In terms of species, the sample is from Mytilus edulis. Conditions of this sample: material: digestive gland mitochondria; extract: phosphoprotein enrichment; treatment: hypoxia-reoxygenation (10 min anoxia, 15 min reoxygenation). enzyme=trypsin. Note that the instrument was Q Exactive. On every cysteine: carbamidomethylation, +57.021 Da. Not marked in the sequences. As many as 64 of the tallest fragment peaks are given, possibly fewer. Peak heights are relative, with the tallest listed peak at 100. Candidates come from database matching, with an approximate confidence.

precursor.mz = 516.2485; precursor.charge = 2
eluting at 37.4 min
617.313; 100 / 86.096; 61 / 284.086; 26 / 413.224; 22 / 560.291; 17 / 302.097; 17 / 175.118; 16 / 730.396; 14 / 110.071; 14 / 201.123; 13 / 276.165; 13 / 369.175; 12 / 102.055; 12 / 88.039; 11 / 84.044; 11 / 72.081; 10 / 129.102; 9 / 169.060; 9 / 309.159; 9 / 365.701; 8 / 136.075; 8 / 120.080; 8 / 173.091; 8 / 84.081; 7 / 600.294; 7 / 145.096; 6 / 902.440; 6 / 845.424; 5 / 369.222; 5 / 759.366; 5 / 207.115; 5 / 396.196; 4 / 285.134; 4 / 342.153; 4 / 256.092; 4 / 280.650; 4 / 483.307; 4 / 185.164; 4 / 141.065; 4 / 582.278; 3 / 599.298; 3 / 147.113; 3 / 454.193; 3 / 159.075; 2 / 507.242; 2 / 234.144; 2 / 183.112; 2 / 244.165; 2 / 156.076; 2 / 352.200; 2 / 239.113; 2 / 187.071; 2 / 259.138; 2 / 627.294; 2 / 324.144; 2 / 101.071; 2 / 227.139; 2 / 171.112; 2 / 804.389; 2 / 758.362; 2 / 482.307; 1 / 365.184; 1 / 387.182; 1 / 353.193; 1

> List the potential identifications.
EGDIGFHTR
Confidence: 99%
Other contenders: none

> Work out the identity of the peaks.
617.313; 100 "y5" / 86.096; 61 "imm L/I" / 284.086; 26 "b3-H2O" / 413.224; 22 "y3" / 560.291; 17 "y4" / 302.097; 17 "b3" / 175.118; 16 "y1" / 730.396; 14 "y6" / 110.071; 14 "imm H" / 201.123; 13 "?" / 276.165; 13 "y2" / 369.175; 12 "?" / 102.055; 12 "a1" / 88.039; 11 "imm D" / 84.044; 11 "imm E-H2O" / 72.081; 10 "?" / 129.102; 9 "?" / 169.060; 9 "b2-H2O" / 309.159; 9 "y5²⁺" / 365.701; 8 "y6²⁺" / 136.075; 8 "?" / 120.080; 8 "imm F" / 173.091; 8 "?" / 84.081; 7 "?" / 600.294; 7 "?" / 145.096; 6 "?" / 902.440; 6 "y8" / 845.424; 5 "y7" / 369.222; 5 "?" / 759.366; 5 "?" / 207.115; 5 "?" / 396.196; 4 "y3-NH3" / 285.134; 4 "int. FH" / 342.153; 4 "int. GFH" / 256.092; 4 "?" / 280.650; 4 "y4²⁺" / 483.307; 4 "?" / 185.164; 4 "?" / 141.065; 4 "?" / 582.278; 3 "?" / 599.298; 3 "y5-H2O" / 147.113; 3 "?" / 454.193; 3 "b5-H2O" / 159.075; 2 "a2" / 507.242; 2 "p-H2O²⁺" / 234.144; 2 "?" / 183.112; 2 "?" / 244.165; 2 "?" / 156.076; 2 "?" / 352.200; 2 "?" / 239.113; 2 "int. HT" / 187.071; 2 "b2" / 259.138; 2 "y2-NH3" / 627.294; 2 "?" / 324.144; 2 "?" / 101.071; 2 "?" / 227.139; 2 "?" / 171.112; 2 "int. IG" / 804.389; 2 "?" / 758.362; 2 "?" / 482.307; 1 "?" / 365.184; 1 "?" / 387.182; 1 "?" / 353.193; 1 "?"

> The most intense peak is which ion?
For m/z 617.313, the assignment is y5: the last 5 residues (GFHTR), charge 1+.

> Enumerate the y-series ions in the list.
y1, y2, y3, y4, y5, y6, y7 and y8.